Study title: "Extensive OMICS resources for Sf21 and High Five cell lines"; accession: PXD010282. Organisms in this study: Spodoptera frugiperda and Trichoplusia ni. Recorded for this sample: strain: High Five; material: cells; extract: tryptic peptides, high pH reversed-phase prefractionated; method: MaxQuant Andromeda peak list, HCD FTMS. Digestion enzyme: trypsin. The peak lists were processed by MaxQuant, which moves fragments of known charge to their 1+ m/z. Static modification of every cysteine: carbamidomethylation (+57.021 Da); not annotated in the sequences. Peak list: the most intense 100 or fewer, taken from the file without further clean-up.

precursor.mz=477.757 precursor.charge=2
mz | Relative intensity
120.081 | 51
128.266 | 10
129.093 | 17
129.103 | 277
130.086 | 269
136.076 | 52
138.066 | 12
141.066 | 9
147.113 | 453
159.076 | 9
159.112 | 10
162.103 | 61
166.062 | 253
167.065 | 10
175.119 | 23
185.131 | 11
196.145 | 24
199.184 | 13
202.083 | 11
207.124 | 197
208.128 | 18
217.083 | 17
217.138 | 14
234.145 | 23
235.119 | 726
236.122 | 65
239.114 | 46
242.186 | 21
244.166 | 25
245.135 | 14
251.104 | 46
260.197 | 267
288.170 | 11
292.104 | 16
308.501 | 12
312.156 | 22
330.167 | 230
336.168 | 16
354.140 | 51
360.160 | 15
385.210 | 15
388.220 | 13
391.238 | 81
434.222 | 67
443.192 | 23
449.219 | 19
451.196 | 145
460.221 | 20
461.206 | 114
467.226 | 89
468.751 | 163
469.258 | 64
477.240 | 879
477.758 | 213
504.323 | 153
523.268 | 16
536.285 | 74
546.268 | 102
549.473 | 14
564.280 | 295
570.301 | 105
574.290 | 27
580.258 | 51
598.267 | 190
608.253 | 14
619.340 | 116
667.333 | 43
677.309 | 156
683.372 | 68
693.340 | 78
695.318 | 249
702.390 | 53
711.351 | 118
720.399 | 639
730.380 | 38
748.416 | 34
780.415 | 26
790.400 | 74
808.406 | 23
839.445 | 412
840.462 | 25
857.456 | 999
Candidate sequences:
#1 PHTDLMLK, probability 0.99
Modifications: none
Formula: C42H71N11O12S
Calculated monoisotopic mass: 953.5004 Da
Explained intensity: 71%
Backbone bonds with an ion: 7 of 7
Protein: Uncharacterized protein LOC113494674 (LOC113494674, A0A7E5VKN5)
Residues: 194-201
Species: Trichoplusia ni
Peptide ends: one end was not made by the enzyme
Marked peaks: 857.456 y7 | 235.119 b2 | 720.399 y6 | 147.113 y1 | 839.445 y7-18 | 564.280 b5 | 129.103 y1-18 | 130.086 y1-17 | 260.197 y2 | 695.318 b6 | 330.167 TDL internal | 477.758 prec^2+ | 207.124 a2 | 468.751 prec-18^2+ | 677.309 b6-18 | 504.323 y4 | 451.196 b4 | 461.206 TDLM internal | 546.268 b5-18 | 467.226 HTDL internal | 391.238 y3 | 790.400 b7-18 | 536.285 a5 | 236.122 b2 isotope | 702.390 y6-18 | 354.140 HTD internal | 239.114 HT internal | 808.406 b7 | 312.156 TDL-18 internal | 242.186 y2-18 | 208.128 a2 isotope | 217.083 TD internal | 336.168 b3 | 360.160 DLM internal